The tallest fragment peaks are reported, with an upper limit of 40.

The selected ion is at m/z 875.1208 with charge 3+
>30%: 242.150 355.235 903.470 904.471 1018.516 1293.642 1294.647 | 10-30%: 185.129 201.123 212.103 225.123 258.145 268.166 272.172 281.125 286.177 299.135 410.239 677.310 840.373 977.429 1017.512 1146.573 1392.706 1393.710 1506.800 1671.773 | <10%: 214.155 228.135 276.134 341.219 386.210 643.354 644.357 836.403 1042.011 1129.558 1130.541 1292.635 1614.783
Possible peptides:
#1 AITVGVPNSLGPGELLQHYGTDEQK, probability 90%
Modifications: none
Theoretical neutral mass: 2622.3289 Da
Precursor error: +4.4 ppm
Peptide ends: one end was not made by the enzyme
Peak assignments:
* 185.129 = b2
* 258.145 = y2-NH3
* 268.166 = b3-H2O
* 286.177 = b3
* 677.310 = y6
* 836.403 = y15++
* 840.373 = y7
* 977.429 = y8
* 1042.011 = y19++
* 1614.783 = y14

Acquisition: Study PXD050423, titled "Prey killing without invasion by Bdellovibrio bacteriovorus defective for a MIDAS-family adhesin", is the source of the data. Cleaved with trypsin. Measured on Q Exactive (HCD).